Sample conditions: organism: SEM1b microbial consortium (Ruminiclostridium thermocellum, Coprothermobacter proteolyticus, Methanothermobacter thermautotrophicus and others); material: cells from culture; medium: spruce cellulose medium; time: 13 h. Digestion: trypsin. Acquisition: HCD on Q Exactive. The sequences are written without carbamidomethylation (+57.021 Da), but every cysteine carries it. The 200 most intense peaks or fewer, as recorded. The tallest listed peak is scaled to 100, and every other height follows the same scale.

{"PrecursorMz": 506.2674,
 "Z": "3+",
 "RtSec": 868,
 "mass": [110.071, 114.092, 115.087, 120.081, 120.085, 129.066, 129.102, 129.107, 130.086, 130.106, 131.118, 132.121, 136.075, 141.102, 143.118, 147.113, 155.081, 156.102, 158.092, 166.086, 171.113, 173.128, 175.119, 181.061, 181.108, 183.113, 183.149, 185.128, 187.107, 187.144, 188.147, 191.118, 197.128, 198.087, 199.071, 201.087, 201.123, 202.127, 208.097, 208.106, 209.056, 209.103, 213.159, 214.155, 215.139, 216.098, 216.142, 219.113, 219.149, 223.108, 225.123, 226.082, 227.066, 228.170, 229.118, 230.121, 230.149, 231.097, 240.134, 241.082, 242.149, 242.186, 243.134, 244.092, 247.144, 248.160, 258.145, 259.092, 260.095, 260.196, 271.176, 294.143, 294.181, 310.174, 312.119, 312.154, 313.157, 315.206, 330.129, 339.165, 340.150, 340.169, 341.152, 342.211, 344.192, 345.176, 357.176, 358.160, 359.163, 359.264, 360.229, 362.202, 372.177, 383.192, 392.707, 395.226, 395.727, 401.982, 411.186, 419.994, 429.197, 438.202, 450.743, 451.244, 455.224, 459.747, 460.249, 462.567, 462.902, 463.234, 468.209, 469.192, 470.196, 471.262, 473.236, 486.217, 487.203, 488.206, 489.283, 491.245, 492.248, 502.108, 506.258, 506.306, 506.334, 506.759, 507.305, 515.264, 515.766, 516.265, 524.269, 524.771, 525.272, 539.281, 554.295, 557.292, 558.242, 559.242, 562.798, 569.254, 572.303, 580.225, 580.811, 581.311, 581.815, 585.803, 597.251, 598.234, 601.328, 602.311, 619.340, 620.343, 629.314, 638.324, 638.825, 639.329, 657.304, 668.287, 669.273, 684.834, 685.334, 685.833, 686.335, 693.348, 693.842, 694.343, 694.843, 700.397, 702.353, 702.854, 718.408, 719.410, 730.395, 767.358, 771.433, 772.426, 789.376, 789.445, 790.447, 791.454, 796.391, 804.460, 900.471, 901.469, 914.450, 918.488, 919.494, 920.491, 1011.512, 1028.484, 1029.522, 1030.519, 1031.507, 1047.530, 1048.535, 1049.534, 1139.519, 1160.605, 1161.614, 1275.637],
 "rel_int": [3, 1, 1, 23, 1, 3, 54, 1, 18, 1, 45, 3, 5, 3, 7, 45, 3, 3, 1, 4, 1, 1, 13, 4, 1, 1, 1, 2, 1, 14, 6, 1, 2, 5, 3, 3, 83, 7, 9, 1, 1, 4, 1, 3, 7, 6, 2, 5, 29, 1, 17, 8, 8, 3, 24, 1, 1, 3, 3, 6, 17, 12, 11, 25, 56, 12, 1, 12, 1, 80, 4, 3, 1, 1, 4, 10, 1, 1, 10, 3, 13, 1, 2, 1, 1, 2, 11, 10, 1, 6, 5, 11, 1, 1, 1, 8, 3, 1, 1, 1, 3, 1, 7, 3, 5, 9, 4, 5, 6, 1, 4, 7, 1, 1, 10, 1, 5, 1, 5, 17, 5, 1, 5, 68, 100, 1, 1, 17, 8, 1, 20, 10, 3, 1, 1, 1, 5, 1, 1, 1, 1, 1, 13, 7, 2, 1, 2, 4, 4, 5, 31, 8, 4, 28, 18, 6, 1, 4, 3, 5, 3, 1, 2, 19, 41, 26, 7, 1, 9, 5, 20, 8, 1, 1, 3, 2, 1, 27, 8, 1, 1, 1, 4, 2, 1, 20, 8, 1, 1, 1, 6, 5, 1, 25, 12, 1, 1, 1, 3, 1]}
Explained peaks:
| m/z | ion |
|---|---|
| 147.11 | y1+ |
| 248.16 | y2+ |
| 362.20 | y3+ |
| 491.25 | y4+ |
| 619.34 | y5+ |
| 310.17 | y5++ |
| 718.41 | y6+ |
| 789.45 | y7+ |
| 395.23 | y7++ |
| 918.49 | y8+ |
| 459.75 | y8++ |
| 1047.53 | y9+ |
| 524.27 | y9++ |
| 1160.61 | y10+ |
| 580.81 | y10++ |
| 1275.64 | y11+ |
| 638.32 | y11++ |
| 702.35 | y12++ |
| 242.15 | b2+ |
| 357.18 | b3+ |
| 129.10 | y1-H2O+ |
| 130.09 | y1-NH3+ |
| 230.15 | y2-H2O+ |
| 344.19 | y3-H2O+ |
| 345.18 | y3-NH3+ |
| 473.24 | y4-H2O+ |
| 601.33 | y5-H2O+ |
| 602.31 | y5-NH3+ |
| 700.40 | y6-H2O+ |
| 771.43 | y7-H2O+ |
| 900.47 | y8-H2O+ |
| 450.74 | y8-H2O++ |
| 1029.52 | y9-H2O+ |
| 515.26 | y9-H2O++ |
| 572.30 | y10-NH3++ |
| 629.31 | y11-H2O++ |
| 693.35 | y12-H2O++ |
| 693.84 | y12-NH3++ |
| 225.12 | b2-NH3+ |
| 339.17 | b3-H2O+ |
| 340.15 | b3-NH3+ |
| 214.16 | a2+ |
| 143.12 | int AV-CO |
| 171.11 | int AV |
| 198.09 | int NT-H2O |
| 201.09 | int EA |
| 201.12 | int DI-CO |
| 215.14 | int IE-CO |
| 216.10 | int NT |
| 228.17 | int VK |
| 229.12 | int DI |
| 231.10 | int EE-CO |
| 240.13 | int KE-H2O |
| 241.08 | int EE-H2O |
| 243.13 | int IE |
| 244.09 | int QD |
| 258.15 | int KE |
| 259.09 | int EE |
| 312.12 | int EEA-H2O |
| 330.13 | int EEA |
| 358.16 | int DIE |
| 372.18 | int IEE |
| 429.20 | int EEAV |
| 486.22 | int QDIE |
| 487.20 | int DIEE |
| 130.11 | y1-H2O+ iso1 |
| 202.13 | int DI-CO iso1 |
| 216.14 | int IE-CO iso1 |
| 230.12 | int DI iso1 |
| 260.10 | int EE iso1 |
| 340.17 | b3-H2O+ iso1 |
| 341.15 | b3-NH3+ iso1 |
| 359.16 | int DIE iso1 |
| 395.73 | y7++ iso1 |
| 451.24 | y8-H2O++ iso1 |
| 460.25 | y8++ iso1 |
| 488.21 | int DIEE iso1 |
| 492.25 | y4+ iso1 |
| 515.77 | y9-H2O++ iso1 |
| 516.27 | y9-H2O++ iso2 |
| 524.77 | y9++ iso1 |
| 525.27 | y9++ iso2 |
| 581.31 | y10++ iso1 |
| 581.82 | y10++ iso2 |
| 620.34 | y5+ iso1 |
| 638.83 | y11++ iso1 |
| 639.33 | y11++ iso2 |
| 694.34 | y12-NH3++ iso1 |
| 694.84 | y12-NH3++ iso2 |
| 702.85 | y12++ iso1 |
| 719.41 | y6+ iso1 |
| 790.45 | y7+ iso1 |
| 791.45 | y7+ iso2 |
| 901.47 | y8-H2O+ iso1 |
| 919.49 | y8+ iso1 |
| 920.49 | y8+ iso2 |
| 1030.52 | y9-H2O+ iso1 |
| 1048.54 | y9+ iso1 |
| 1049.53 | y9+ iso2 |
Possible peptides: {"IQDIEEAVKENTK": "99%"}
Precursor error: +1.5 ppm | Intensity explained: 59% | Bonds covered: 12 of 12 | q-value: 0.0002 | From protein: Cys/Met metabolism pyridoxal-phosphate-dependent protein (Cthe_2799, A3DJ69) | Residues: 133-145 | Residues whose order the peaks leave open: none